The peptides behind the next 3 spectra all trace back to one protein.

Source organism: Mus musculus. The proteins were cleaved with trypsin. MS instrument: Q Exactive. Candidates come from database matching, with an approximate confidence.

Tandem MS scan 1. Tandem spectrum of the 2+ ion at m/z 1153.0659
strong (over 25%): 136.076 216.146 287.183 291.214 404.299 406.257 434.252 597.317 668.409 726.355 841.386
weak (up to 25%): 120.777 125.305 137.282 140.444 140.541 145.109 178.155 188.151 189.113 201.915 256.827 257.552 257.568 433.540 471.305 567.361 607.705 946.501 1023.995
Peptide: [iTRAQ4plex]-AAFYEDQINYYDTYIK[iTRAQ4plex]
Match confidence: 99%
Fragment matches: 136.076 immonium Y, 145.109 cleaved tag, 188.151 a1, 216.146 b1, 287.183 b2, 291.214 y1, 404.299 y2, 406.257 a3, 434.252 b3, 567.361 y3, 597.317 b4, 668.409 y4, 726.355 b5, 841.386 b6, 946.501 y6

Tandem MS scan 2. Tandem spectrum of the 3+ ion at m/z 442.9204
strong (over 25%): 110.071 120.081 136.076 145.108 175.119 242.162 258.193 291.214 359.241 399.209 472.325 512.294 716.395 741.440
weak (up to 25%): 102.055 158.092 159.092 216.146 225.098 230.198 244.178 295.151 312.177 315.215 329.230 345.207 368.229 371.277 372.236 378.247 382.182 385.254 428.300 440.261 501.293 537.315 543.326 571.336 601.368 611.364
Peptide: [iTRAQ4plex]-ITLEDVISHR
Match confidence: 99%
Fragment matches: 102.055 immonium E, 110.071 immonium H, 145.108 cleaved tag, 158.092 y1-NH3, 175.119 y1, 225.098 int SH, 230.198 a1, 258.193 b1, 295.151 y2-NH3, 312.177 y2, 359.241 b2, 382.182 y3-NH3, 399.209 y3, 472.325 b3, 512.294 y4, 601.368 b4, 611.364 y5, 716.395 b5

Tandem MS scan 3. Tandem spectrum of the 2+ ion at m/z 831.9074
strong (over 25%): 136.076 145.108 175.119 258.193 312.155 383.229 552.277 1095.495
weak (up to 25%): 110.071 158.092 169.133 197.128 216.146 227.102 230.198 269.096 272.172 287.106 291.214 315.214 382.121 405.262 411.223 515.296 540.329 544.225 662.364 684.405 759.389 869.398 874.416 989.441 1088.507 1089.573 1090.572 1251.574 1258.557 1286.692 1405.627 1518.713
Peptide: [iTRAQ4plex]-IFYPETTDVYDR
Match confidence: 99%
Fragment matches: 136.076 immonium Y, 145.108 cleaved tag, 158.092 y1-NH3, 175.119 y1, 227.102 int PE, 230.198 a1, 258.193 b1, 405.262 b2, 540.329 a3, 544.225 int PETTD, 552.277 y4, 869.398 y7, 1095.495 y9, 1258.557 y10, 1405.627 y11

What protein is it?
Ras GTPase-activating-like protein IQGAP2 (Iqgap2, Q3UQ44).